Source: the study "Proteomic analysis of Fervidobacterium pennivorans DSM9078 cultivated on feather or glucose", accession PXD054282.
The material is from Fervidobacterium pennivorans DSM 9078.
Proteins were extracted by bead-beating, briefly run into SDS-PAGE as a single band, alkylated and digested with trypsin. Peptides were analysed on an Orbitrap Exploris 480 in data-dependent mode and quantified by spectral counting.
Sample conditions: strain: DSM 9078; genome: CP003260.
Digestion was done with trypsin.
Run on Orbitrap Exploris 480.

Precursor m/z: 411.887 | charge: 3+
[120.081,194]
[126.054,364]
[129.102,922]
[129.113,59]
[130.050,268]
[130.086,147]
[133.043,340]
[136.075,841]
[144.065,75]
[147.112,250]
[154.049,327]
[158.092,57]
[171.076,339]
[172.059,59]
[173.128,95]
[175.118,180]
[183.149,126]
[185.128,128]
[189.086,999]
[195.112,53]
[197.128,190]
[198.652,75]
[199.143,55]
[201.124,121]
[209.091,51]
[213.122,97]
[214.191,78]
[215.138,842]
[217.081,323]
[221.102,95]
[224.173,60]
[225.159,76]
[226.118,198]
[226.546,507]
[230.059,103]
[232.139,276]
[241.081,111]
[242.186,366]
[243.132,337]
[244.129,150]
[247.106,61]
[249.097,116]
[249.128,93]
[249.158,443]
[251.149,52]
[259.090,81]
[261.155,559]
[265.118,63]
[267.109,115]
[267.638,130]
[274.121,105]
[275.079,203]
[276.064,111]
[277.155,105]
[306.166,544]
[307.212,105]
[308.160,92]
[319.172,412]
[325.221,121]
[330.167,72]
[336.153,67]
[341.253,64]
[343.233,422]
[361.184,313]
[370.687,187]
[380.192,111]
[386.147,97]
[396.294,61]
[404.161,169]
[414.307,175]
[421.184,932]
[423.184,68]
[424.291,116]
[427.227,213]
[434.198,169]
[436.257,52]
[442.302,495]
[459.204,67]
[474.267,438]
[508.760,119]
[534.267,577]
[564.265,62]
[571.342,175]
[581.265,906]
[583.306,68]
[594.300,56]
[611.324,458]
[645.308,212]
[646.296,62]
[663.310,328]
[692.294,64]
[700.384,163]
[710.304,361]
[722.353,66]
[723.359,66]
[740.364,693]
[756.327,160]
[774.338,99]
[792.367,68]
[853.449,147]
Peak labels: 147.112 y1 | 261.155 y2 | 421.184 y3 | 534.267 y4 | 267.638 y4^2 | 663.310 y5 | 242.186 b2 | 343.233 b3 | 442.302 b4 | 571.342 b5 | 700.384 b6 | 129.102 y1-H2O | 130.086 y1-NH3 | 244.129 y2-NH3 | 404.161 y3-NH3 | 774.338 y6-H2O | 224.173 b2-H2O | 225.159 b2-NH3 | 325.221 b3-H2O | 424.291 b4-H2O | 214.191 a2 | 414.307 a4 | 330.167 internal-TVE | 459.204 internal-TVEE | 133.043 imm C(cam)
Peptide candidates:
  KLTVEELC(cam)NK (prob. 99%)
Mods: carbamidomethylation on C8
Calculated mass: 1232.6435 Da
Backbone bonds with an ion: 8 of 9
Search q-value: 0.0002
Order not shown by the fragments: K1-L2
Probably co-isolated: SEYIEHIEGR (3+), giving 175.118 y1 | 217.081 b2 | 232.139 y2 | 361.184 y3 | 474.267 y4 | 611.324 y5 | 740.364 y6 | 853.449 y7